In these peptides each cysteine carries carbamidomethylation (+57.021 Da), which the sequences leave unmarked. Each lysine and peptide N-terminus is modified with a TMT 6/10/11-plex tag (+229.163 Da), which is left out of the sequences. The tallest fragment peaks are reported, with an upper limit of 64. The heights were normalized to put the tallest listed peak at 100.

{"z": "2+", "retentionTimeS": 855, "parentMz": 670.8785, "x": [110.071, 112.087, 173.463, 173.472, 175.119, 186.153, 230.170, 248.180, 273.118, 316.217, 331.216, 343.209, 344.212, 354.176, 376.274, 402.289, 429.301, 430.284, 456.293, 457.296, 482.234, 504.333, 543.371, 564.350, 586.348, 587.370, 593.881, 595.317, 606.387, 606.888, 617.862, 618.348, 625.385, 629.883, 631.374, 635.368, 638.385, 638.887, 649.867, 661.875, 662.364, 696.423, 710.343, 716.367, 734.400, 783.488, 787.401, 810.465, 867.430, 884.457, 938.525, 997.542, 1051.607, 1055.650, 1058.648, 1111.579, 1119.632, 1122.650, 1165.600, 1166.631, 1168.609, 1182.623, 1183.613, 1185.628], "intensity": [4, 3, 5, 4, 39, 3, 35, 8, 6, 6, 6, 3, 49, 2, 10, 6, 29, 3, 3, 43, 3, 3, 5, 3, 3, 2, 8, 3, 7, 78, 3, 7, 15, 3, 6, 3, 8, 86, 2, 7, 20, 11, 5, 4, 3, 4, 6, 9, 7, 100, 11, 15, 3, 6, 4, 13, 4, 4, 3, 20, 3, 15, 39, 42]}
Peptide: NIPAANQIDR - 99%
Formula: C54[13C]4H98N17[15N]O18 | Precursor error: +1.0 ppm | Share of listed intensity explained: 51% | Precursor neutral mass: 1339.742 Da | Stretches of unproven order: none
Assignments: 112.087 immonium R-NH3; 175.119 y(1); 230.170 cleaved tag; 273.118 y(2)-NH3; 316.217 a(1); 344.212 b(1); 354.176 int(PAAN); 429.301 a(2); 457.296 b(2); 482.234 int(PAANQ); 595.317 int(PAANQI); 625.385 b(4); 661.875 precursor-H2O^2; 662.364 precursor-NH3^2; 696.423 b(5); 716.367 y(6); 787.401 y(7); 810.465 b(6); 867.430 y(8)-NH3; 884.457 y(8); 938.525 b(7); 997.542 y(9); 1051.607 b(8); 1166.631 b(9)

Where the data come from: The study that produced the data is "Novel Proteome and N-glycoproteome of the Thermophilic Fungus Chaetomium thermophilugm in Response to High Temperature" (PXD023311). The sample derives from Thermochaetoides thermophila. Conditions of this sample: strain: CGMCC 3.17990; material: mycelium; medium: CCM medium; time: 3 days growth; temperature: 30, 50 and 55 °C mixed in one TMT set; fraction: 1. Protease: trypsin. Instrument and fragmentation method: Q Exactive Plus, HCD.